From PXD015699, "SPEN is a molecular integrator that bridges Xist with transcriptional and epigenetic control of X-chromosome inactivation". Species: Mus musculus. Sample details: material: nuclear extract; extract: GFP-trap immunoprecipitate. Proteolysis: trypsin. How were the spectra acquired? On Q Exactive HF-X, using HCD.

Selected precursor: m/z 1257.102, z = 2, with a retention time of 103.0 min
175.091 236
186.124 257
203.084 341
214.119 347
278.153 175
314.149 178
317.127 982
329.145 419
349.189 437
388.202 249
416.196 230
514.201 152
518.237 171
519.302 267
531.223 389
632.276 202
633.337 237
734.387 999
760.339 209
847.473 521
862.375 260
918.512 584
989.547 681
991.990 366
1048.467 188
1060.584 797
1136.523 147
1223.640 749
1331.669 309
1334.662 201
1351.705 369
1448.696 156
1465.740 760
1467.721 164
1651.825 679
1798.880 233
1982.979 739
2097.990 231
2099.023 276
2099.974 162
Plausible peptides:
- AMNVDPSFWNQYAAAITNGLAMK (0.99)
Formula: C112H169N29O33S2
Monoisotopic mass: 2512.1879 Da
Intensity explained: 89%
Cleavages seen: 18 of 22
Protein match: Sal-like protein 3 (Sall3, Q62255)
Location: 1224-1246
Organism: Mus musculus
Observed mass: 2512.189 Da
Order not shown by the fragments: A1-M2, P6-S7, G19-L20, M22-K23
Peak identities:
y2+ +MK 278.153
y3+ +A 349.189
y5+ +GL 519.302
y6+ +N 633.337
y7+ +T 734.387
y8+ +I 847.473
y9+ +A 918.512
y10+ +A 989.547
y11+ +A 1060.584
y12+ +Y 1223.640
y13+ +Q 1351.705
y14+ +N 1465.740
y15+ +W 1651.825
y16+ +F 1798.880
y18+ +PS 1982.979
y18++ 991.990
y19+ +D 2097.990
b2+ +AM 203.084
b3+ +N 317.127
b4+ +V 416.196
b5+ +D 531.223
b8+ +PSF 862.375
b9+ +W 1048.467
y13-NH3+ 1334.662
b5-NH3+ 514.201
a2+ 175.091
a4+ 388.202
int(NV-CO) 186.124
int(NV) 214.119
int(NVD) 329.145
int(PSFW) 518.237
int(PSFWNQ) 760.339